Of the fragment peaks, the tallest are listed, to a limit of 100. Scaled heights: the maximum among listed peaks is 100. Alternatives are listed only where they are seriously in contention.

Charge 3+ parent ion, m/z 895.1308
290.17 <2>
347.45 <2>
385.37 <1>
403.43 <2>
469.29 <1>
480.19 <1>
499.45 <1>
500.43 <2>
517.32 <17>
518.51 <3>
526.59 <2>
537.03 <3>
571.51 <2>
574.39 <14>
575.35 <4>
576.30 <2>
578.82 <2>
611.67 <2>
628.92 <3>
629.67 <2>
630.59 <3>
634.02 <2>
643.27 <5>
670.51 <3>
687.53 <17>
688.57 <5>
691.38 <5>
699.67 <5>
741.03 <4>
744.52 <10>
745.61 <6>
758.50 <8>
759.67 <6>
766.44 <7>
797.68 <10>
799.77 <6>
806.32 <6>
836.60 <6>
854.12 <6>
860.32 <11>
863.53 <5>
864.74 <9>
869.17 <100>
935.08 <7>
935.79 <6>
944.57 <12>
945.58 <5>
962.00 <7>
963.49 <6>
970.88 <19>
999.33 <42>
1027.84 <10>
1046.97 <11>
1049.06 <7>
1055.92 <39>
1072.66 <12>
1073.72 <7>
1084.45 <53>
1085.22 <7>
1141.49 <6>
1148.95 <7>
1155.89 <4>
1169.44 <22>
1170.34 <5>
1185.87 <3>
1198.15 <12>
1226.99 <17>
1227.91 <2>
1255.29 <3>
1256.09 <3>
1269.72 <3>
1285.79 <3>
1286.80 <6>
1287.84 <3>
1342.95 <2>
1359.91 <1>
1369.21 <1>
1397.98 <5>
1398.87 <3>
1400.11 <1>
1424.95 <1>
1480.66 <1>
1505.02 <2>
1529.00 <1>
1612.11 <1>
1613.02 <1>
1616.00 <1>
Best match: RVEESVVNQGWITLQE[+57.0215]AGINLDR, highly likely, 90%
Modified residues: carbamidomethylation on E16 | Share of listed intensity explained: 34% | Source protein: Bifunctional ligase/repressor BirA (birA, P06709) | Protein positions: 213-235 | Organism: Escherichia coli | Measured neutral mass: 2682.371 Da
Fragment ions: {"1084.45": "b19²⁺", "999.33": "b17²⁺", "517.32": "y4", "687.53": "y6", "1072.66": "y9", "944.57": "y8", "1027.84": "b18²⁺", "797.68": "b14-H2O²⁺", "758.50": "y7", "1073.72": "y9+i", "963.49": "b16²⁺", "1286.80": "y11", "945.58": "y8+i", "688.57": "y6+i", "699.67": "b12²⁺", "1269.72": "y11-NH3", "1287.84": "y11+i", "670.51": "y6-NH3", "518.51": "y4+i", "537.03": "y9²⁺", "403.43": "y3"}

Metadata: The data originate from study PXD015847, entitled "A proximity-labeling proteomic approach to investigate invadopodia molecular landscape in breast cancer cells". The sample was sourced from Homo sapiens. Sample details: strain: MDA-MB-231; material: cells; extract: avidin pulldown of biotinylated proteins. Protease: trypsin. Analysis was carried out on LTQ Orbitrap Velos. Fragment masses are of low resolution, good to about 0.5 m/z.